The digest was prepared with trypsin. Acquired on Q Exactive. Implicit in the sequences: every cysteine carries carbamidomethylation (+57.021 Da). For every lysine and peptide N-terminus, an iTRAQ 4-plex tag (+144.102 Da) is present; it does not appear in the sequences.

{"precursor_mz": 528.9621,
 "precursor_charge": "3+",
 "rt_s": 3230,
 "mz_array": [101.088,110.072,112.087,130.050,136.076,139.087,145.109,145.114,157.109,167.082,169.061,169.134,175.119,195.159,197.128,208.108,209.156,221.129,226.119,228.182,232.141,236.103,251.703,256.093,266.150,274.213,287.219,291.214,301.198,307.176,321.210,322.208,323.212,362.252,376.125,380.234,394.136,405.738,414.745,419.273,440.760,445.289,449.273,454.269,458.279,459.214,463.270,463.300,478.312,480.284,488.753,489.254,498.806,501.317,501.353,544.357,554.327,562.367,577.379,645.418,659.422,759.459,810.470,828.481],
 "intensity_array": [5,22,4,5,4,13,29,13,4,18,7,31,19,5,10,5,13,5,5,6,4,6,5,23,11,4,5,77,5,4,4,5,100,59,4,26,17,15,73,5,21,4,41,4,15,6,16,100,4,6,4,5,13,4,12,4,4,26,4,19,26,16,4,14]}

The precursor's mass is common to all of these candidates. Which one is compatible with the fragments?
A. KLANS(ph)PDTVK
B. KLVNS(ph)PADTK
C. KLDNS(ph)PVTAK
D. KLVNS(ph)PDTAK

Candidate C: KLDNS(ph)PVTAK. Matched b and y ion counts: 2 for A, 2 for B, 10 for C and 4 for D.

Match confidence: confident, 99%
Assignments:
- whole tag, 145.109
- int(PV-CO), 169.134
- int(PV), 197.128
- b1++, 209.156
- y1, 291.214
- y5-H2O++, 321.210
- b3++, 323.212
- y2, 362.252
- b4++, 380.234
- b5-H3PO4++, 414.745
- y3-H2O, 445.289
- b6-H3PO4++, 463.270
- y3, 463.300
- y4-H2O, 544.357
- y4, 562.367
- b3, 645.418
- y5, 659.422
- b4, 759.459
- b5-H3PO4, 828.481